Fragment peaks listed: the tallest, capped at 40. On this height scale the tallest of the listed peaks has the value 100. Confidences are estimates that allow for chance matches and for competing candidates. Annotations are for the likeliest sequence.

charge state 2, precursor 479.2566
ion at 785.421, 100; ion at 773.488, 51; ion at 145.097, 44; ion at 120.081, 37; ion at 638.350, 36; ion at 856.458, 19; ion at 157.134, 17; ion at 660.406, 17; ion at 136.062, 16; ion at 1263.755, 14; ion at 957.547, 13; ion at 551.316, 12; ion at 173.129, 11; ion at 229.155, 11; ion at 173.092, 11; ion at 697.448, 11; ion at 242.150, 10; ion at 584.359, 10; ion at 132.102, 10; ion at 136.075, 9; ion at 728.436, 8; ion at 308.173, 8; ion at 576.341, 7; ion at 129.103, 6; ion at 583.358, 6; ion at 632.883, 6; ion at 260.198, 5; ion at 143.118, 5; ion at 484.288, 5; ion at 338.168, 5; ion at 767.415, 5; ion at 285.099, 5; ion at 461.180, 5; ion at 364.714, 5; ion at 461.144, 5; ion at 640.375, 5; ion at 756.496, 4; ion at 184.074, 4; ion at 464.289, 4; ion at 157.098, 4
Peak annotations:
m/z 120.081: immonium F
m/z 129.103: y(1)-H2O+
m/z 145.097: a(2)+
m/z 173.092: b(2)+
m/z 260.198: y(2)+
m/z 464.289: y(4)+
m/z 551.316: y(5)+
m/z 638.350: y(6)+
m/z 767.415: y(7)-H2O+
m/z 785.421: y(7)+
m/z 856.458: y(8)+
Proposed sequence: TAFSSGFLK
Probability: 99%
Modifications: none
Error: +2.0 ppm
Bond coverage: 6 of 8
Residues whose order the peaks leave open: G6-F7, L8-K9

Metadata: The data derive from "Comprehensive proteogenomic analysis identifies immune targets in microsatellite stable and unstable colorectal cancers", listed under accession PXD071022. The biological material was derived from Homo sapiens. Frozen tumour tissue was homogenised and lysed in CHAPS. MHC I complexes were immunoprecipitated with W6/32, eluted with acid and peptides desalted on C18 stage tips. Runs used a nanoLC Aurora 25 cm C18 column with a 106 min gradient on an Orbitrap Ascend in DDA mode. The sample: material: primary tumor tissue (colon); clinical group: gastrointestinal stromal tumor; extract: HLA class I peptides (W6/32 immunoprecipitation). Sample preparation did not include digestion with a protease. Data were collected on Orbitrap Ascend.